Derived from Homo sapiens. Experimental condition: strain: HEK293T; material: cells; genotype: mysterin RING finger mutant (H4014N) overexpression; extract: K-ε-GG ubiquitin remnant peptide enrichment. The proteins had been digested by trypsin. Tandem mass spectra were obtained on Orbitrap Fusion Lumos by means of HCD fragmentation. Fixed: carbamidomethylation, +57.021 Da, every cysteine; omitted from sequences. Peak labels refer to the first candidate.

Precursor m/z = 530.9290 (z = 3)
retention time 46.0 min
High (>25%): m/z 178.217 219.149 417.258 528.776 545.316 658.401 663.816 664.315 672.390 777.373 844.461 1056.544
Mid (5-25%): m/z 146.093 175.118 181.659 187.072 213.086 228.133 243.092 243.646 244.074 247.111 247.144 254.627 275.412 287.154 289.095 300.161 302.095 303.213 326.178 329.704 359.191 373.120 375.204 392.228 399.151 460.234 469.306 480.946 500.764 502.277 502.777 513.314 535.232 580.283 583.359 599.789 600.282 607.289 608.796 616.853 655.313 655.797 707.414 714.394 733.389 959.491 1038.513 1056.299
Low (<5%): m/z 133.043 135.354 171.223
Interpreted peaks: {"133.043": "C(cam) immonium", "175.118": "y1", "187.072": "internal-GE", "213.086": "internal-PD", "219.149": "a2", "228.133": "internal-VQ", "247.144": "b2", "289.095": "internal-QC", "329.704": "y4(2+)", "373.120": "internal-CPD", "375.204": "b3", "399.151": "internal-PDGE", "417.258": "y2", "528.776": "y8(2+)", "535.232": "b4", "545.316": "y3", "599.789": "y9-18(2+)", "600.282": "y9-17(2+)", "608.796": "y9(2+)", "658.401": "y4", "663.816": "y10-18(2+)", "664.315": "y10-17(2+)", "844.461": "y6", "959.491": "y7", "1056.544": "y8"}
ID: FVQCPDGELQK[GG]R [99%]
Mods: a diglycine remnant of ubiquitin on K11
Molecular formula: C67H107N21O22S
Monoisotopic mass: 1589.7620 Da
Bonds covered: 9 of 11
Protein match: RuvB-like 2 (RUVBL2, Q9Y230)
Neutral mass: 1589.765 Da